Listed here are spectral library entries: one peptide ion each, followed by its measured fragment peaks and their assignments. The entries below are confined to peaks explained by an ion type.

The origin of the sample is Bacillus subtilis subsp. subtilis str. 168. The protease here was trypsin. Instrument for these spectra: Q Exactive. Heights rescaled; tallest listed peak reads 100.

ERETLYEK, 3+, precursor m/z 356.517
102.06 | 7 <a1>;
129.10 | 24 <y1-18>;
130.09 | 24 <y1-17>;
136.08 | 100 <immonium Y>;
147.11 | 20 <y1>;
258.14 | 11 <y2-18>;
276.16 | 4 <y2>;
415.19 | 4 <b3>;
498.23 | 1 <b4-18>;
499.22 | 2 <b4-17>;
516.24 | 30 <b4>;
629.32 | 8 <b5>
How sure: 0.99

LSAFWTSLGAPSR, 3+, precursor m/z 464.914
120.08 | 24 <immonium F>;
129.07 | 2 <GA internal>;
143.12 | 2 <LG-28 internal>;
158.09 | 3 <y1-17>;
159.08 | 2 <SA internal>;
159.09 | 27 <immonium W>;
171.11 | 5 <LG internal>;
173.13 | 21 <a2>;
175.12 | 17 <y1>;
180.11 | 4 <y3^2>;
183.11 | 6 <b2-18>;
185.09 | 4 <PS internal>;
201.12 | 10 <b2>;
245.13 | 3 <y2-17>;
254.15 | 9 <b3-18>;
262.15 | 2 <y2>;
272.16 | 6 <b3>;
288.13 | 2 <WT internal>;
306.15 | 4 <SAF internal>;
334.16 | 2 <FW internal>;
342.18 | 22 <y3-17>;
359.20 | 33 <y3>;
430.24 | 8 <y4>;
487.26 | 100 <y5>;
600.35 | 12 <y6>;
687.38 | 19 <y7>
How sure: 0.99

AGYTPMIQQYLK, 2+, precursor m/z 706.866
129.07 | 3 <b2>;
129.10 | 13 <y1-18>;
130.09 | 6 <y1-17>;
136.08 | 100 <immonium Y>;
147.11 | 12 <y1>;
201.11 | 3 <PM-28 internal>;
229.10 | 5 <PM internal>;
237.12 | 5 <YT-28 internal>;
247.11 | 6 <YT-18 internal>;
265.12 | 10 <YT internal>;
292.13 | 17 <b3>;
375.17 | 6 <b4-18>;
393.18 | 10 <b4>;
470.24 | 4 <PMIQ internal>;
679.38 | 9 <y5>;
792.46 | 7 <y6>;
1020.55 | 44 <y8>
How sure: 0.99